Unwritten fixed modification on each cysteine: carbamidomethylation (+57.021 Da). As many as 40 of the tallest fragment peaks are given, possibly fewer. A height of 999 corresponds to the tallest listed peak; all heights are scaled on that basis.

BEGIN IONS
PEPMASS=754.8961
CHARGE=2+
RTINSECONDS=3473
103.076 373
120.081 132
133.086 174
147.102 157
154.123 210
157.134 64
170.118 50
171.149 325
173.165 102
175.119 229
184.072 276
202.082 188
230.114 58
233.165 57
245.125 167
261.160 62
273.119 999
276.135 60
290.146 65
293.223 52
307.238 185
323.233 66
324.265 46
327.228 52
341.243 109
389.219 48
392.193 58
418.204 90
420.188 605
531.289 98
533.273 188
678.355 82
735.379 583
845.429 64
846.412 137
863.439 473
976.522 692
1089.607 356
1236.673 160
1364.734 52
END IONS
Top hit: (+43.01)-TGAFLLQGFIQDR
Confidence in the match: strong, 90%
Not ruled out: nothing close
Modifications: carbamylation on the N-terminus
Formula: C68H105N19O20
Calculated mass: 1507.7783 Da
Mass error: -0.5 ppm
Explained intensity: 75%
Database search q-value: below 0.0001
Residues whose order the peaks leave open: none
Peak annotations:
  273.119 b3
  976.522 y8
  420.188 b4
  735.379 y6
  863.439 y7
  1089.607 y9
  184.072 b2-H2O
  175.119 y1
  202.082 b2
  533.273 b5
  245.125 a3
  1236.673 y10
  846.412 y7-NH3
  120.081 imm(F)
  531.289 y4
  418.204 y3
  678.355 y5
  290.146 y2
  845.429 y7-H2O
  261.160 int(FL)
  276.135 int(GAF)
  392.193 a4
  233.165 int(FL-CO)
  1364.734 y12
  389.219 int(FIQ)

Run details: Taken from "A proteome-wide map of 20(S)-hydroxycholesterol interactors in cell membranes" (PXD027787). Sample from Mus musculus. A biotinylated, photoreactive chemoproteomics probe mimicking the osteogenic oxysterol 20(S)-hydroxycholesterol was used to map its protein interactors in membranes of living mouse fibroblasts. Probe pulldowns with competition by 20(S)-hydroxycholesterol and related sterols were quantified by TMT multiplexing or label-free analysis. Sample conditions: strain: NIH3T3; material: cell lysate; extract: biotinylated 20(S)-hydroxycholesterol probe pulldown. The proteins had been digested by trypsin. Spectra were acquired by HCD fragmentation.